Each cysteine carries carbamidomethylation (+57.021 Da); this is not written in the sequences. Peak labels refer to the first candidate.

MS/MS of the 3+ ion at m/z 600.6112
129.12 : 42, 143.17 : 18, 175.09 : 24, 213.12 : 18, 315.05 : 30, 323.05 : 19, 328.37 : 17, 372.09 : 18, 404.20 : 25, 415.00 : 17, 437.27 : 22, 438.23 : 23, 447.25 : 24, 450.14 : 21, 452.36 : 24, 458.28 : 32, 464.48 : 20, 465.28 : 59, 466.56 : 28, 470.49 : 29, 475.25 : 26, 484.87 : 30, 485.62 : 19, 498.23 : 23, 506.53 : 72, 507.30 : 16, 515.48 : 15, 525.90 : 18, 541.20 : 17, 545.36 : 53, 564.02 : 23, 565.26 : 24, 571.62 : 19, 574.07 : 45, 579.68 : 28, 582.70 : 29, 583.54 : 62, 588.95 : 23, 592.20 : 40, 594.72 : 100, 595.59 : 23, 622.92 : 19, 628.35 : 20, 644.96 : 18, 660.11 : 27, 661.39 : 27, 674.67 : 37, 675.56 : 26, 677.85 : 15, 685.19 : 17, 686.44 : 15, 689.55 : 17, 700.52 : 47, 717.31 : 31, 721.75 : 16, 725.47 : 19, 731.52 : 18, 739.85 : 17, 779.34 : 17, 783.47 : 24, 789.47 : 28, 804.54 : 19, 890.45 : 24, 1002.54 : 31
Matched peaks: 175.09 is y1, 458.28 is y3, 545.36 is y4, 789.47 is y6, 890.45 is y7, 674.67 is y11++, 525.90 is y13+++, 323.05 is b4, 452.36 is b5, 506.53 is b10++, 628.35 is b12++, 804.54 is b15-H2O++, 594.72 is p-H2O+++
Match: (pyro)-QGGPEDKSKTEDSPWR
Match confidence: firm, 99%
Calculated monoisotopic mass: 1798.8122 Da | Backbone bonds with an ion: 8 of 15 | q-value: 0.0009 | Protein: DNA-binding protein (BK022_21500, A0A1S1P0C1) | Location: 87-102 | Precursor neutral mass: 1798.812 Da

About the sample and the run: The specimen is from Methylorubrum extorquens PA1. Recorded for this sample: strain: PA1; material: bacterial cells; setting: in planta (Arabidopsis thaliana phyllosphere). Digested with trypsin. Instrument: Orbitrap Fusion; fragmentation: HCD. MS2 resolution: low (0.5 m/z tolerance).